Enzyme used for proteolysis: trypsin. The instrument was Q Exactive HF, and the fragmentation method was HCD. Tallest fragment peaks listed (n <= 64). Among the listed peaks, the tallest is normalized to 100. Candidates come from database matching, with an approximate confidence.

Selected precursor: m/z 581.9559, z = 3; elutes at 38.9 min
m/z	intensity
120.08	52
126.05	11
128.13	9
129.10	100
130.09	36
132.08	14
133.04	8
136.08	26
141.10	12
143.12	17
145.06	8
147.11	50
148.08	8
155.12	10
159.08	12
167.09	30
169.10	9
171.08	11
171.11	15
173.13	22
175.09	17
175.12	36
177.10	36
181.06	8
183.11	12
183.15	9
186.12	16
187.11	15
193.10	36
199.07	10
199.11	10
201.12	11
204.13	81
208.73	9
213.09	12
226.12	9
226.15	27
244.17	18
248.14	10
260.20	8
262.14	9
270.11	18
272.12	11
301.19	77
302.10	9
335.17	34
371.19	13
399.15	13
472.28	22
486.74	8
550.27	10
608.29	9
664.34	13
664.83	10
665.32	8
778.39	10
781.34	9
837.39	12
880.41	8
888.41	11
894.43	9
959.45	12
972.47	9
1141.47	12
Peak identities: 147.11 is y1+ +K; 204.13 is y2+ +G; 335.17 is y3+ +M; 665.32 is y6+ +C(cam)AV; 778.39 is y7+ +I; 972.47 is y8+ +H(cam); 486.74 is y8++; 664.34 is y11++ +LNQ; 129.10 is y1-H2O+; 130.09 is y1-NH3+; 186.12 is y2-H2O+; 187.11 is y2-NH3+; 199.07 is b2-H2O+; 550.27 is int(LNQH(cam)); 133.04 is Imm-C(cam)
Ranking:
- ESSLLNQH(cam)IC(cam)AVMGK, 90%
Theoretical neutral mass: 1742.8444 Da
Mass error: +0.9 ppm
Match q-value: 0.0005